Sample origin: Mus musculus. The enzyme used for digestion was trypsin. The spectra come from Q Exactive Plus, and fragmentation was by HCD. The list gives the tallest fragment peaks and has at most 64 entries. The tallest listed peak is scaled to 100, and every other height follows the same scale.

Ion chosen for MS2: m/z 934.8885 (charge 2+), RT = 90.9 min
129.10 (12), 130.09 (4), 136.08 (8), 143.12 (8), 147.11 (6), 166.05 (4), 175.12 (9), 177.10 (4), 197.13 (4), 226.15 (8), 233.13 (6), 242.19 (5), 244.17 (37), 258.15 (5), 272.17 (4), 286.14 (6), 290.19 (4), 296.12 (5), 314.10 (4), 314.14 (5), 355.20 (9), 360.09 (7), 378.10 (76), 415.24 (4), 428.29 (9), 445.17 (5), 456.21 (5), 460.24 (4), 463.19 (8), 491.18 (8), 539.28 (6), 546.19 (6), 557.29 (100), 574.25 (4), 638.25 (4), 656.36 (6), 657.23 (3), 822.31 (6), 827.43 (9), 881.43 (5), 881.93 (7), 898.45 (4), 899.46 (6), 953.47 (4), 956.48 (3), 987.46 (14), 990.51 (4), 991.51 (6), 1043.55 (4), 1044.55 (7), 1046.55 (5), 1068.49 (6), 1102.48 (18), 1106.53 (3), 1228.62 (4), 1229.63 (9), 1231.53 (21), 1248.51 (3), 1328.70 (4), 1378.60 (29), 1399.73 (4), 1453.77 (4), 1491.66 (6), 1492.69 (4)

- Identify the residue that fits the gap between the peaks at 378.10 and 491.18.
  The match is leucine or isoleucine (L/I): gap 113.08, residue mass 113.08.

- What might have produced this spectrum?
  DDM[Oxidation]IFEDC[Carbamidomethyl]GNVPSEPK (prob. 0.99)

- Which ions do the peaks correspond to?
  * 557.29 = y5
* 378.10 = b3
* 244.17 = y2
* 1378.60 = y12
* 1231.53 = y11
* 1102.48 = y10
* 987.46 = y9
* 129.10 = y1-18
* 827.43 = y8
* 355.20 = y3-18
* 491.18 = b4
* 226.15 = y2-18
* 463.19 = a4
* 360.09 = b3-18
* 656.36 = y6
* 147.11 = y1
* 539.28 = y5-18
* 314.14 = int. PSE
* 296.12 = int. PSE-18
* 197.13 = int. VP
* 314.10 = b3-64
* 130.09 = y1-17
* 460.24 = y4
* 574.25 = b5-64
* 638.25 = b5

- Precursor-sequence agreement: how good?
  Since the calculated m/z is 934.8875, the error works out to +1.1 ppm.

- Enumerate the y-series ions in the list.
  y1, y2, y4, y5, y6, y8, y9, y10, y11 and y12.

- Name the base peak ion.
  Peak at m/z 557.29, assigned y5: the last 5 residues (PSEPK), charge 1+.

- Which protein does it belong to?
  Sodium/potassium-transporting ATPase subunit beta-1 (Atp1b1, P14094), residues 119 to 134.